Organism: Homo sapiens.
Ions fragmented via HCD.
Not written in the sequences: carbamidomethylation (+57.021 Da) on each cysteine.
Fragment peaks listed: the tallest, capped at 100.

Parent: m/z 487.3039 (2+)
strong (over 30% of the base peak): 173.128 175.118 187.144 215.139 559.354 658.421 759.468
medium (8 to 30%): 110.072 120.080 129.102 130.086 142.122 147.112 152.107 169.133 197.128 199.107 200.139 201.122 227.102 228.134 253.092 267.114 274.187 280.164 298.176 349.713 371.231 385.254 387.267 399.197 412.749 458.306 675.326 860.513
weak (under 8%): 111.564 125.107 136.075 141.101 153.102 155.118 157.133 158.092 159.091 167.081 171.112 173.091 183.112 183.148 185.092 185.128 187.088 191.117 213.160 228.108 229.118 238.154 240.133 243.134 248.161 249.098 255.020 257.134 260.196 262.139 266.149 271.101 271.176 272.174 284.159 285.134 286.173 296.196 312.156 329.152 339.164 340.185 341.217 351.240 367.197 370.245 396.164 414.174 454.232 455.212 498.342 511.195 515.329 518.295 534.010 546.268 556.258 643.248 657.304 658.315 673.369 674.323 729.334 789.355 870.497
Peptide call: LTTVTALVR (99%)
PTMs: none
Elemental formula: C43H80N12O13
Source protein: Sphingomyelin phosphodiesterase (SMPD1, P17405)
Position in protein: 298-306
Protein's organism: Homo sapiens
What each peak is:
int AL-CO: 157.133
y1-NH3: 158.092
int TA: 173.091
int TV-CO: 173.128
y1: 175.118
int TV-H2O: 183.112
int AL: 185.128
a2: 187.144
b2-H2O: 197.128
int TV: 201.122
int LV: 213.160
b2: 215.139
y5-H2O²⁺: 271.176
y2: 274.187
int TAL: 286.173
b3-H2O: 298.176
y3-NH3: 370.245
y7-H2O²⁺: 371.231
y3: 387.267
y4: 458.306
y5: 559.354
y6: 658.421
y7: 759.468
y8: 860.513